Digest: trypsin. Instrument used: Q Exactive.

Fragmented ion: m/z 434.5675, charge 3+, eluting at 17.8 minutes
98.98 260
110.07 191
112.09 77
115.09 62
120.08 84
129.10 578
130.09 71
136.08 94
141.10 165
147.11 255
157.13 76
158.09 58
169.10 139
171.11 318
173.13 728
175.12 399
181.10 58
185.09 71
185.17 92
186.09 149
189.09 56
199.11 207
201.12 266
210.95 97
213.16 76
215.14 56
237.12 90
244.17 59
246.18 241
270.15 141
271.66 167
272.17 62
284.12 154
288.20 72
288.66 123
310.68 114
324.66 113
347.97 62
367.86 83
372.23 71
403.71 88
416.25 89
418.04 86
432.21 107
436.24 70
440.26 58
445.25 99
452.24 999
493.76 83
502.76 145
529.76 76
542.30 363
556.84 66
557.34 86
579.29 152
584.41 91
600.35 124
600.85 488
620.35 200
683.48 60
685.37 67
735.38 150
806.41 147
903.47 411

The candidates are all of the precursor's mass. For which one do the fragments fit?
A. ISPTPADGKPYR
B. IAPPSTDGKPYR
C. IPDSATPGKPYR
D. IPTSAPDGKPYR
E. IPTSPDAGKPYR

Chosen: A (ISPTPADGKPYR). The b and y ion matches total 10 for A, 4 for B, 4 for C, 6 for D and 7 for E.

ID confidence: 99%
Ion assignments: y8^2 (452.24) | a2 (173.13) | y8 (903.47) | y1 (175.12) | b2 (201.12) | y5 (620.35) | int. PAD (284.12) | y6 (735.38) | y7 (806.41) | y9^2 (502.76) | int. TPA (270.15) | y5^2 (310.68) | imm. Y (136.08) | y7^2 (403.71) | y10^3 (367.86) | y9-H2O^2 (493.76) | imm. R-NH3 (112.09) | y1-NH3 (158.09)